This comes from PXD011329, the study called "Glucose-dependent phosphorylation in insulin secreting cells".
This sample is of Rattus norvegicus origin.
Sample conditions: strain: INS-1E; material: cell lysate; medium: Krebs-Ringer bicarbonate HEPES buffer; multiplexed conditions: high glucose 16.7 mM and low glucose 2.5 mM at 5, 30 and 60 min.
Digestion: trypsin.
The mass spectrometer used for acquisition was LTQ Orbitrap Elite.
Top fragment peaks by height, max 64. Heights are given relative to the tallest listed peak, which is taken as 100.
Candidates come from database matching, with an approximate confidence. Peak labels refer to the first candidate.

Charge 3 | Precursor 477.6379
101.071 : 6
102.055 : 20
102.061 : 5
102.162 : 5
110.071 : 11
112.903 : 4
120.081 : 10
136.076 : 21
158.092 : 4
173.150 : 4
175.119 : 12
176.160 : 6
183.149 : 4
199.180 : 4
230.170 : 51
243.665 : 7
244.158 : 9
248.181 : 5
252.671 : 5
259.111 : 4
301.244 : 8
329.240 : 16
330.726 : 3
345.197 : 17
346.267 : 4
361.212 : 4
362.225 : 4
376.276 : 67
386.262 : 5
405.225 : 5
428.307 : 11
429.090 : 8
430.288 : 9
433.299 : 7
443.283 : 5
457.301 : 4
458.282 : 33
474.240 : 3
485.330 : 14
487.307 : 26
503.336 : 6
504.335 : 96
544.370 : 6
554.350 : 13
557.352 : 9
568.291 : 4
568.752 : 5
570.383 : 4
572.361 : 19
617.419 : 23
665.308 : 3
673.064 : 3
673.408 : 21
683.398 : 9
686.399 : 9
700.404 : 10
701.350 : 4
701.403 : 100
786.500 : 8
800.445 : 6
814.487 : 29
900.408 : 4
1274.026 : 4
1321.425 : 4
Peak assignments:
- 376.28: y1
- 504.34: y2
- 252.67: y2²⁺
- 617.42: y3
- 329.24: b1
- 428.31: b2
- 485.33: b3
- 572.36: b4
- 701.40: b5
- 814.49: b6
- 487.31: y2-NH3
- 244.16: y2-NH3²⁺
- 554.35: b4-H2O
- 683.40: b5-H2O
- 301.24: a1
- 544.37: a4
- 673.41: a5
- 101.07: immonium Q
- 102.06: immonium E
- 230.17: whole tag
Putative peptide: (+229.16)-VVGSELIQK(+229.16)
Match confidence: 0.99
Other contenders: none close
Modified residues: a TMT 6/10/11-plex tag on the N-terminus and a TMT 6/10/11-plex tag on K9
Molecular formula: C59[13C]8H117N13[15N]2O18
Explained intensity: 65%
Bond coverage: 8 of 8
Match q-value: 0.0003
Source protein: 26S proteasome regulatory subunit 4 (Psmc1, P62193)
Neutral mass: 1429.892 Da
Order taken from the database: none